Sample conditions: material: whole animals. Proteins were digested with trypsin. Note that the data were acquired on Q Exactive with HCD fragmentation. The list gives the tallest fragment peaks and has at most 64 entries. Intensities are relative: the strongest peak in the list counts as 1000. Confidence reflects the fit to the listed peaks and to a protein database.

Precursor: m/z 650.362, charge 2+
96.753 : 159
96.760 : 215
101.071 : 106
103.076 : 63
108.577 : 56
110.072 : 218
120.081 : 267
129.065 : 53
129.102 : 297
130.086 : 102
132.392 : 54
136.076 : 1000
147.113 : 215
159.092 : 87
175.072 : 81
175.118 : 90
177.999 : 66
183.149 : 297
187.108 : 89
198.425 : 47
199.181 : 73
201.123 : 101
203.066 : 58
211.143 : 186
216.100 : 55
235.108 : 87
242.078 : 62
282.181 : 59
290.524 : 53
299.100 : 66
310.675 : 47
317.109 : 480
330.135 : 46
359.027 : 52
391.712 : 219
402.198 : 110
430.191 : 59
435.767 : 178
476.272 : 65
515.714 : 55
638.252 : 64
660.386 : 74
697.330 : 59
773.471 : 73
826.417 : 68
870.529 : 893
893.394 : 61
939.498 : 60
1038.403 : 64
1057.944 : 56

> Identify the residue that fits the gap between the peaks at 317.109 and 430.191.
The gap comes to 113.082. The residue that fits is leucine or isoleucine (L/I), residue mass 113.084.

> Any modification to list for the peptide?
No, none.

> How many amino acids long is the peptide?
The peptide is 13 residues long.

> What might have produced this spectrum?
DSGGLPLAIESIK, probability 99%

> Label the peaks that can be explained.
129.102 y1-H2O, 130.086 y1-NH3, 147.113 y1, 175.072 a2, 203.066 b2, 242.078 b3-H2O, 282.181 int. PLA, 299.100 b4-H2O, 317.109 b4, 402.198 a5, 430.191 b5, 435.767 y8²⁺, 476.272 y4, 660.386 y6, 773.471 y7, 870.529 y8

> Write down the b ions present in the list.
b2, b4 and b5.

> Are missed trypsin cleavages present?
The peptide contains none.

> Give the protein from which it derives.
Kinesin motor domain-containing protein (TRIADDRAFT_50560, B3S201, Trichoplax adhaerens), residues 1025 to 1037.